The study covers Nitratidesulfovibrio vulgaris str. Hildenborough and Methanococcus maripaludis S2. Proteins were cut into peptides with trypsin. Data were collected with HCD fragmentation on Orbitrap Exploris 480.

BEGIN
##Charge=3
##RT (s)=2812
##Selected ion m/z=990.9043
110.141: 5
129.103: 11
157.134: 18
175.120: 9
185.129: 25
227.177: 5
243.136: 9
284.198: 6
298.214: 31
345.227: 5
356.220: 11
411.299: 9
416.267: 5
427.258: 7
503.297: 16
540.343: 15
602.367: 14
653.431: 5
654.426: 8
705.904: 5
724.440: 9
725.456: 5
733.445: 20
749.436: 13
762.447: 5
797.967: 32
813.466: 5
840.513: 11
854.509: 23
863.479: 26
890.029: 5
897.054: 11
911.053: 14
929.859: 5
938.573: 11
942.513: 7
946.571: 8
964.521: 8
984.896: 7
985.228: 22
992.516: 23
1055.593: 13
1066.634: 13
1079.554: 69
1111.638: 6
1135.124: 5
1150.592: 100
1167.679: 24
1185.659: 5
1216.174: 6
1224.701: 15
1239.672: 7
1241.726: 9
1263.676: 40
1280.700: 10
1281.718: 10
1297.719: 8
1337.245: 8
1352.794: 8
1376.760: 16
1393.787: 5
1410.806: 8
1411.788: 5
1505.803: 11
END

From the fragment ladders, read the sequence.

For precursor m/z 990.9043 and charge 3+: neutral mass 2969.691 Da.

Reading from the C-terminal end, the y series starts at water plus a proton (19.018):
y1 175.120: +156.102 = R
y3 345.227: +170.107 = a mass that would fit A + V, or G + L/I
y4 416.267: +71.040 = A
y5 503.297: +87.030 = S
y6 602.367: +99.070 = V
y7 749.436: +147.069 = F
y8 863.479: +114.043 = N
y9 992.516: +129.037 = E
y10 1079.554: +87.038 = S
y11 1150.592: +71.038 = A
y12 1263.676: +113.084 = L/I
y13 1376.760: +113.084 = L/I
y14 1505.803: +129.043 = E
Difference between MH+ and the last y ion: 1464.90 = an unread stretch

Here is the b series, read from the N-terminus and starting from a proton (1.007):
b2 185.129: +184.122 = a mass that would fit A + L/I
b3 298.214: +113.085 = L/I
b4 411.299: +113.085 = L/I
b5 540.343: +129.044 = E
b6 653.431: +113.088 = L/I
b8 938.573: +285.142 = a mass that would fit E + R, or V + W
b9 1066.634: +128.061 = Q
b10 1167.679: +101.045 = T
b11 1224.701: +57.022 = G
b12 1352.794: +128.093 = K

Across the two ladders, b 1352.794 to the complement of y 1505.803: 113.11 = L/I

These singly charged ions give only part of the sequence: <184.122>LLEL<285.142>QTGKLELLASENFVSA<170.107>R. Mass does not tell L from I, so L stands for either.

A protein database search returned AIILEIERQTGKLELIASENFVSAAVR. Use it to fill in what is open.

Gap 184.122 -> AI (184.121)
Gap 285.142 -> ER (285.144)
Gap 170.107 -> AV (170.106)
Calculated mass 2969.655 Da; observed 2969.691 Da.

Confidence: near certain, 99%
Annotated peaks: 157.13 is a(2)+, 175.12 is y(1)+, 185.13 is b(2)+, 227.18 is int(II), 243.14 is int(LE), 298.21 is b(3)+, 345.23 is y(3)+, 356.22 is int(ILE), 411.30 is b(4)+, 416.27 is y(4)+, 427.26 is int(ELIA), 503.30 is y(5)+, 540.34 is b(5)+, 602.37 is y(6)+, 653.43 is b(6)+, 724.44 is b(13)-H2O++, 733.45 is b(13)++, 749.44 is y(7)+, 797.97 is b(14)++, 854.51 is b(15)++, 863.48 is y(8)+, 911.05 is b(16)++, 938.57 is b(8)+, 946.57 is b(17)++, 984.90 is prec-H2O+++, 985.23 is prec-NH3+++, 992.52 is y(9)+, 1066.63 is b(9)+, 1079.55 is y(10)+, 1111.64 is b(20)++, 1150.59 is y(11)+, 1167.68 is b(10)+, 1216.17 is y(22)++, 1224.70 is b(11)+, 1263.68 is y(12)+, 1280.70 is y(23)++, 1337.25 is y(24)++, 1352.79 is b(12)+, 1376.76 is y(13)+, 1393.79 is y(25)++, 1505.80 is y(14)+